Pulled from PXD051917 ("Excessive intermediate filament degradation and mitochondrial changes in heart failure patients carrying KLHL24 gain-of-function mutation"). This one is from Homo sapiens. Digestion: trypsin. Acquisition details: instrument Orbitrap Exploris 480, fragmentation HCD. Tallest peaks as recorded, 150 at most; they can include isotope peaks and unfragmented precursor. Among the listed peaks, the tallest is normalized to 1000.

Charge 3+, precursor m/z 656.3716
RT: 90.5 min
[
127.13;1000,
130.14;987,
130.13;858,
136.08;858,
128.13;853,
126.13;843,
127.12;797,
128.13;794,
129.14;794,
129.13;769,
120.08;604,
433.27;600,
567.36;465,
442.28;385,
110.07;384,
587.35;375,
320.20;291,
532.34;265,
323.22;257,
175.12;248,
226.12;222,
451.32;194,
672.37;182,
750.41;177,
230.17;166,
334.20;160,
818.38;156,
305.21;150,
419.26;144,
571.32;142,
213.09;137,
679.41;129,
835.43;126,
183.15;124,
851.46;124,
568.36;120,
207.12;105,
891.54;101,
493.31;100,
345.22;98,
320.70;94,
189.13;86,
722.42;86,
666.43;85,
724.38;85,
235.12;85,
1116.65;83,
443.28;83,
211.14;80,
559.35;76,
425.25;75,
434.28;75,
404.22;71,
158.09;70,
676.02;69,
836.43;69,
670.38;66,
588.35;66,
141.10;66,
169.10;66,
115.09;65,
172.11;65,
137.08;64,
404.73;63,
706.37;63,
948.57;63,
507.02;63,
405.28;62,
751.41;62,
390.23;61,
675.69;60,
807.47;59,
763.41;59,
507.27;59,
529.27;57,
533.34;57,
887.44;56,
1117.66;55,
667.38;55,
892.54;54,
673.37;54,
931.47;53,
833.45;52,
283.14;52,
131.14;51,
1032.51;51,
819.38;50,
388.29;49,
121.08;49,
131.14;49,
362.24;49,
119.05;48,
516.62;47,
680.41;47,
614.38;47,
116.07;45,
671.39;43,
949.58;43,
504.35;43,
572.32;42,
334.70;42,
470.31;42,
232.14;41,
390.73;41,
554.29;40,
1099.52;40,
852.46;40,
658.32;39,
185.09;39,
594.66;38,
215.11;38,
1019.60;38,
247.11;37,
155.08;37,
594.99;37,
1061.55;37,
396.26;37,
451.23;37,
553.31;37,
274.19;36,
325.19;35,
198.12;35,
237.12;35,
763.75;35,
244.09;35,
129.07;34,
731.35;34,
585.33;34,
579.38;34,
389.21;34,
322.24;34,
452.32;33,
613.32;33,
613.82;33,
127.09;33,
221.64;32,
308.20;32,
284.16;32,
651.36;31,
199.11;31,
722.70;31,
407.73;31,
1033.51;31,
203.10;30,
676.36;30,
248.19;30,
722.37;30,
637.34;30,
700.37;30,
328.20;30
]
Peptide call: (tmtpro)-GGPAYTPAGPQVPPLAR(me), more likely than not, 75%
Observed mass: 1966.093 Da
Peak labels:
reporter ion: 126.13
reporter ion: 127.12
reporter ion: 127.13
reporter ion: 128.13
reporter ion: 128.13
reporter ion: 129.13
reporter ion: 129.14
reporter ion: 130.13
reporter ion: 130.14
reporter ion: 131.14
reporter ion: 131.14
imm. Y: 136.08
imm. Y M+1: 137.08
y1-NH3: 172.11
y1: 189.13
int. GPA: 226.12
int. GPQ: 283.14
whole tag: 305.21
int. PPL: 308.20
int. PQV: 325.19
b1: 362.24
b2: 419.26
int. PAGPQ: 451.23
y4: 470.31
a4: 559.35
y5: 567.36
y5 M+1: 568.36
b4: 587.35
b4 M+1: 588.35
y6: 666.43
a5: 722.42
b5: 750.41
b5 M+1: 751.41
b6-H2O: 833.45
b6: 851.46
b6 M+1: 852.46
y8: 891.54
y8 M+1: 892.54
y10: 1019.60
y11: 1116.65
y11 M+1: 1117.66